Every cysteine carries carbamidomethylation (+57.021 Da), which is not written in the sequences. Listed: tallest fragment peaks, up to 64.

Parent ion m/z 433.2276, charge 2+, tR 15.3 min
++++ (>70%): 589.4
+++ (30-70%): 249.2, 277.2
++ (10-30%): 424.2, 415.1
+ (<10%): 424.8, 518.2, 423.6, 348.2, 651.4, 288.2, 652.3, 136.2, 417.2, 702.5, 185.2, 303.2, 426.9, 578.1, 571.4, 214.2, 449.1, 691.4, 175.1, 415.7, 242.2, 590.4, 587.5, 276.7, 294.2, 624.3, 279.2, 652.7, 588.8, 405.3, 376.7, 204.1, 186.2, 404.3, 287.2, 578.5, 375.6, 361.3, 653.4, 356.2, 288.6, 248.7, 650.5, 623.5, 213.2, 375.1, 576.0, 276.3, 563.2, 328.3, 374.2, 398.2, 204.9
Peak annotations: 175.1 (y1+), 249.2 (a2+), 277.2 (b2+), 303.2 (y3+), 348.2 (b3+), 417.2 (y4+), 424.2 (parent-H2O++), 449.1 (b4+), 518.2 (y5+), 571.4 (y6-H2O+), 589.4 (y6+), 590.4 (y6+ M+1), 691.4 (b7+), 702.5 (y7+)
Ranked matches: {"YIATNGAR": "very high"}
Modifications: none
Theoretical neutral mass: 864.4454 Da
Error: -5.4 ppm
Bonds covered: 6 of 7
Organism: Prymnesium parvum
Observed mass: 864.441 Da

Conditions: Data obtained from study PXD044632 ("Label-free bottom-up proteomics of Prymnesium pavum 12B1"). The sample was prepared from Prymnesium parvum. Enzymatic digestion was performed using trypsin. Instrument used: Orbitrap Fusion. Fragmentation used: CID. Fragment m/z values are accurate only to about 0.5.